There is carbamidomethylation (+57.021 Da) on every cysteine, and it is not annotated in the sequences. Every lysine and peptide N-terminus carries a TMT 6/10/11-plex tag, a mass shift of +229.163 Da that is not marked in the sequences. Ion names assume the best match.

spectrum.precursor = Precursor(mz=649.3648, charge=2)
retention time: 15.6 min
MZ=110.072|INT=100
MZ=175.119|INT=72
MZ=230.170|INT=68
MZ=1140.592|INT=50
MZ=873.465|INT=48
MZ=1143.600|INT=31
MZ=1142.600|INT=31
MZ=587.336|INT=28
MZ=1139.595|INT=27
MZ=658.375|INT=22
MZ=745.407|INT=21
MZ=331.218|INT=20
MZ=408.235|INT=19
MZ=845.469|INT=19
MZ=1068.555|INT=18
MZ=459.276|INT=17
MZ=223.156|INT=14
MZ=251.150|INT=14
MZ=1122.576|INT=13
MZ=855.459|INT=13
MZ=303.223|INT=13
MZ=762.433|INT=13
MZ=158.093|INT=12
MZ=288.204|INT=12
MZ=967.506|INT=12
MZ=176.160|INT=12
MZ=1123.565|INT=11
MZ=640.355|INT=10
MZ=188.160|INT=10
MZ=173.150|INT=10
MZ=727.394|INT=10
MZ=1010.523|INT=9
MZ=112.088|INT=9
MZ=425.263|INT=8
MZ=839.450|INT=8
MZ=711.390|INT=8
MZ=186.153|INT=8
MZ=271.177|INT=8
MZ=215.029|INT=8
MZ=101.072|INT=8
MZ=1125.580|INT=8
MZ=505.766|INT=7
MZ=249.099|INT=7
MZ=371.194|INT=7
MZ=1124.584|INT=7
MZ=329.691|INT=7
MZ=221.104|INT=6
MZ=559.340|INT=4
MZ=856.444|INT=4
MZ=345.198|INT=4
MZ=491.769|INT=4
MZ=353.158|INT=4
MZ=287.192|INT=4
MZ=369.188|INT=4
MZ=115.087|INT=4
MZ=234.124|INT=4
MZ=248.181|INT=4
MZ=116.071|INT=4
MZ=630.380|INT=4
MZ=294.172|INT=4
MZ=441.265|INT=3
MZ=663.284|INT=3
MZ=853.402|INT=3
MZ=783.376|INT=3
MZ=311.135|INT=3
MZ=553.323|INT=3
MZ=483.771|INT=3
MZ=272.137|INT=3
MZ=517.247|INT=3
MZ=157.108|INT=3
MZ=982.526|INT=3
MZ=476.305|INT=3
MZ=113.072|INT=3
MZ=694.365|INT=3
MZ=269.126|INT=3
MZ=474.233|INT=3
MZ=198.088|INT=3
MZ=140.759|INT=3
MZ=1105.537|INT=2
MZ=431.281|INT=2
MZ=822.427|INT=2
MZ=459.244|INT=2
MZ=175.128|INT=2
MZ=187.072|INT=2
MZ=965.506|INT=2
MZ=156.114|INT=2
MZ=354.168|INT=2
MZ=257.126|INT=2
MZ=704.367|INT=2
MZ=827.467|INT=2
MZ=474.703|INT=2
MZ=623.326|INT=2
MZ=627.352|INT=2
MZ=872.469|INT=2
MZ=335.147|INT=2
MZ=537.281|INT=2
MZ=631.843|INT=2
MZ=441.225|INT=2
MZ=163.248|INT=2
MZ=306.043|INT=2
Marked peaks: 175.12: y1, 288.20: y2, 425.26: y3, 553.32: y4, 640.36: y5, 711.39: y6, 839.45: y7, 967.51: y8, 331.22: b1, 459.28: b2, 587.34: b3, 658.38: b4, 745.41: b5, 873.47: b6, 1010.52: b7, 505.77: b7(2+), 157.11: y1-H2O, 158.09: y1-NH3, 271.18: y2-NH3, 408.24: y3-NH3, 623.33: y5-NH3, 694.37: y6-NH3, 822.43: y7-NH3, 441.27: b2-H2O, 727.39: b5-H2O, 855.46: b6-H2O, 856.44: b6-NH3, 303.22: a1, 431.28: a2, 559.34: a3, 630.38: a4, 845.47: a6, 982.53: a7, 223.16: internal HI-CO, 251.15: internal HI, 257.13: internal QQ, 335.15: internal SQH-H2O, 353.16: internal SQH, 101.07: imm. Q, 110.07: imm. H, 112.09: imm. R-NH3, 230.17: intact tag
Top candidate: TQQASQHIR, firm, 99%
Chemical formula: C51[13C]4H93N18[15N]O17; Matched intensity: 62%; Backbone bonds with an ion: 8 of 8; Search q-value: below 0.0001; Species: Mus musculus; Measured neutral mass: 1296.715 Da; Residues whose order the peaks leave open: none

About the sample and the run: Sample from Mus musculus. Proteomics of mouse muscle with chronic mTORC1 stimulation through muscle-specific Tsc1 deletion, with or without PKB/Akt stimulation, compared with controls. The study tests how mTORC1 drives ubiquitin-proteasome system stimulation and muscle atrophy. Recorded for this sample: material: skeletal muscle. The peptides come from proteins digested with trypsin. MS used: Q Exactive HF.